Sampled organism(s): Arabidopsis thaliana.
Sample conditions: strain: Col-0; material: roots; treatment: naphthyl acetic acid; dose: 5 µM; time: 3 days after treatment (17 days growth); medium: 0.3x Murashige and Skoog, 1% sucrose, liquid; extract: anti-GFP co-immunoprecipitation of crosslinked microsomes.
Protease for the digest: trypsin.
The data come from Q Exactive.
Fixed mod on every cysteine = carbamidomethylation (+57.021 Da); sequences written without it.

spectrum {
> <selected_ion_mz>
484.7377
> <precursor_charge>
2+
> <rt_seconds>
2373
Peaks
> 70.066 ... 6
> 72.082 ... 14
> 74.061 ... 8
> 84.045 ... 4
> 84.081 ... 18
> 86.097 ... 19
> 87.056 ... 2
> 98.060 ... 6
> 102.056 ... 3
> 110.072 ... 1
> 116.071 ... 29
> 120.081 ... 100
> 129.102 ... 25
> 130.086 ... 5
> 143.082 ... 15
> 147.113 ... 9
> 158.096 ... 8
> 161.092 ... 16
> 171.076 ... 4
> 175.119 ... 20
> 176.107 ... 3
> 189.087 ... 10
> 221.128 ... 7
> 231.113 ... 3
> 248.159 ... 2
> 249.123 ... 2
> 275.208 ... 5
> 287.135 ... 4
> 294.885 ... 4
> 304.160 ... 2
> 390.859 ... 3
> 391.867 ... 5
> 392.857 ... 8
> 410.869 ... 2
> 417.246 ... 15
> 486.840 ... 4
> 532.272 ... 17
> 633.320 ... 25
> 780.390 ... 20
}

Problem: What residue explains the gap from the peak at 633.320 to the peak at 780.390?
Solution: The gap amounts to 147.070; the matching residue is phenylalanine (F) at residue mass 147.068.

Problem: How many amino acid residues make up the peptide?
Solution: It has 8 residues.

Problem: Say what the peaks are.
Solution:
* 175.12 = y1
* 304.16 = y2
* 417.25 = y3
* 532.27 = y4
* 633.32 = y5
* 780.39 = y6
* 189.09 = b2
* 287.14 = y2-NH3
* 171.08 = b2-H2O
* 161.09 = a2
* 221.13 = internal TF-CO
* 231.11 = internal TF-H2O
* 249.12 = internal TF
* 74.06 = imm. T
* 84.05 = imm. E-H2O
* 86.10 = imm. L/I
* 102.06 = imm. E
* 120.08 = imm. F

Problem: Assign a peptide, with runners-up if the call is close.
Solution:
1) STFTDIER | 99%